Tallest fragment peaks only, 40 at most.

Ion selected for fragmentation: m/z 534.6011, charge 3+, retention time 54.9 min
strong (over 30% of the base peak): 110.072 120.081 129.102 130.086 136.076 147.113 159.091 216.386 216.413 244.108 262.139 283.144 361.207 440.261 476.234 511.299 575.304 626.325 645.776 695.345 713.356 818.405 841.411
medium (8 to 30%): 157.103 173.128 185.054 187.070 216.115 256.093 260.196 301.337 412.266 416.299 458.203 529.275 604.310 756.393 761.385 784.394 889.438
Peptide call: RSPVADSAGWVDVDK 0.99
PTMs: none
Elemental formula: C69H108N20O24
Intensity explained: 66%
Bonds covered: 11 of 14
Source protein: Sulfide:quinone oxidoreductase, mitochondrial (Sqor, Q9R112)
Residues: 306-320
Species: Mus musculus
Order not fixed by the main ion series: R1-V4
Peak annotations: 129.102 y1-H2O, 130.086 y1-NH3, 147.113 y1, 159.091 imm(W), 187.070 int AD, 244.108 int GW, 262.139 y2, 361.207 y3, 412.266 a4, 440.261 b4, 458.203 int GWVD, 476.234 y4, 511.299 b5, 575.304 y5, 626.325 b6, 695.345 b7-H2O, 713.356 b7, 756.393 a8, 761.385 y6, 784.394 b8, 818.405 y7, 841.411 b9, 889.438 y8

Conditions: Species sampled: Mus musculus. Conditions of this sample: strain: C57BL/10J; extract: SDS lysate, MED FASP LysC and trypsin digest. The protein sample was treated with trypsin for digestion. Fragment spectra were generated by HCD and measured on Q Exactive HF.